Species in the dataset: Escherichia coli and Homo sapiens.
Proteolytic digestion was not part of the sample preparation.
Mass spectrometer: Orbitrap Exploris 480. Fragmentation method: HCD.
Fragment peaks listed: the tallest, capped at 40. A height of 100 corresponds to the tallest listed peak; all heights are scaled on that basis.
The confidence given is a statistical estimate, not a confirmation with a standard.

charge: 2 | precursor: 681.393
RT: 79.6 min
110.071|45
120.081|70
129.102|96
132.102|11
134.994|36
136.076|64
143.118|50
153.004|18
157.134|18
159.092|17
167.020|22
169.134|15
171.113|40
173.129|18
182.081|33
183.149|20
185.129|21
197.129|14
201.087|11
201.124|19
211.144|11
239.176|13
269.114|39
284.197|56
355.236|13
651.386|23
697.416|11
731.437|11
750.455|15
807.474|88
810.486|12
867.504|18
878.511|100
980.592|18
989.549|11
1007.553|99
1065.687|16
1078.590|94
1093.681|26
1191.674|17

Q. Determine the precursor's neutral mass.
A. From (m/z − 1.00728) × 2 we get 1360.771 Da.

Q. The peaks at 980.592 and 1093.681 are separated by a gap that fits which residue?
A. A difference of 113.089 is observed; it matches leucine or isoleucine (L/I), residue mass 113.084.

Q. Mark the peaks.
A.
- 182.081: y1 +Y
- 269.114: y2 +S
- 651.386: y5 +RLL
- 750.455: y6 +V
- 807.474: y7 +G
- 878.511: y8 +A
- 1007.553: y9 +E
- 1078.590: y10 +A
- 1191.674: y11 +L
- 171.113: b2 +GL
- 284.197: b3 +L
- 355.236: b4 +A
- 867.504: b9
- 980.592: b10 +L
- 1093.681: b11 +L
- 989.549: y9-H2O
- 143.118: a2
- 1065.687: a11
- 157.134: internal-LA-CO
- 173.129: internal-LS-CO
- 185.129: internal-LA
- 201.087: internal-AE
- 201.124: internal-LS
- 136.076: imm(Y)

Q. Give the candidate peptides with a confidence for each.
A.
#1 GLLAEAGVRLLSY (99%)

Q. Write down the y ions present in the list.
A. y1, y2, y5, y6, y7, y8, y9, y10 and y11.

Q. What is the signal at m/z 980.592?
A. m/z 980.592 is identified as b10, representing the first 10 residues (GLLAEAGVRL), charge 1+.